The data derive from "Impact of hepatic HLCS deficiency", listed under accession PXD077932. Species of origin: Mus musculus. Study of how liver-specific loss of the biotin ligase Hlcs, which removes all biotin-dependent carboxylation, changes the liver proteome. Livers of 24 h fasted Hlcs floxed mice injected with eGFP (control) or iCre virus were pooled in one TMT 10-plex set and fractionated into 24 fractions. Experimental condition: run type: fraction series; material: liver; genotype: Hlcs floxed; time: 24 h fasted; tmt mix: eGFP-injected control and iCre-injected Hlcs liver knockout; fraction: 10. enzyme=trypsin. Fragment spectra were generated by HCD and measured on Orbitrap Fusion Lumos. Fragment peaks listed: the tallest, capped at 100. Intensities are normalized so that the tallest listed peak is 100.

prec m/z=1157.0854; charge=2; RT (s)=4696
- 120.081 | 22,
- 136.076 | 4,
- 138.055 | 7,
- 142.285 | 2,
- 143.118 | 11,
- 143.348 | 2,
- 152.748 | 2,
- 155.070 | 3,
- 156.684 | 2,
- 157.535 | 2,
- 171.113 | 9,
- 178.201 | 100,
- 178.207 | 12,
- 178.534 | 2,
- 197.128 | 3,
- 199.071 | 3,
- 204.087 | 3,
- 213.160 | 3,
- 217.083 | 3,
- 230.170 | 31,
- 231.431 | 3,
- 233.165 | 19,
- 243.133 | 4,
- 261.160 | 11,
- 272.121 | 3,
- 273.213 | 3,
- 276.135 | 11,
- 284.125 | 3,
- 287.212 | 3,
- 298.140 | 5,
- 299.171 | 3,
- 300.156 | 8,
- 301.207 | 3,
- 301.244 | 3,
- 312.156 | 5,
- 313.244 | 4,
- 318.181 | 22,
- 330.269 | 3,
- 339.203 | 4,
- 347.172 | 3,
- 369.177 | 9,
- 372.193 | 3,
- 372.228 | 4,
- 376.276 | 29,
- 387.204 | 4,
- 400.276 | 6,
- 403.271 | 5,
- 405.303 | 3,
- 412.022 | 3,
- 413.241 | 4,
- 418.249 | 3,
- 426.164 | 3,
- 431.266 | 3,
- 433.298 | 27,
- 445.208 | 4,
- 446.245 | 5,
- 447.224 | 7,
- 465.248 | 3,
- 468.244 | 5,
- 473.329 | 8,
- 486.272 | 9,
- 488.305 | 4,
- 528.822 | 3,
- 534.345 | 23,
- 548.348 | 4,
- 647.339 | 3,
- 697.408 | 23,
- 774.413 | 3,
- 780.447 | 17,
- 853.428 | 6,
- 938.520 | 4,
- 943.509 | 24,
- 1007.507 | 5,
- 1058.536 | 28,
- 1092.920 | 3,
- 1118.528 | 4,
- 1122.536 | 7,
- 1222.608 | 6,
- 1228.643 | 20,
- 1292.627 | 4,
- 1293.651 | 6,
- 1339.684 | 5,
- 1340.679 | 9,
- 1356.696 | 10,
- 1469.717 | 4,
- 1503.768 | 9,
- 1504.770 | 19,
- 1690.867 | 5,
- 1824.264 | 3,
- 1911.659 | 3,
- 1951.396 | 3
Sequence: FIGLESVFQAVDYM[+15.9949]YTGK[+229.1629]
P(correct): 0.99
Modified residues: oxidation on M14 and a TMT 6/10/11-plex tag on K18
Molecular formula: C105[13C]4H162N21[15N]O31S
Precursor error: -1.7 ppm
Cleavages seen: 10 of 17
From protein: Prostaglandin reductase-3 (Ptgr3, Q8BGC4)
Residues: 343-360
Taxon: Mus musculus
Labelled peaks: 120.081 Imm-F | 136.076 Imm-Y | 230.170 tag ion | 233.165 a2 | 261.160 b2 | 299.171 internal QAV | 300.156 internal GLE | 318.181 b3 | 347.172 internal FQA | 376.276 y1 | 403.271 a4 | 413.241 internal IGLE | 431.266 b4 | 433.298 y2 | 534.345 y3 | 647.339 b6 | 697.408 y4 | 780.447 y5-CH4SO | 943.509 y6-CH4SO | 1007.507 y6 | 1058.536 y7-CH4SO | 1122.536 y7 | 1228.643 y9-CH4SO | 1356.696 y10-CH4SO | 1503.768 y11-CH4SO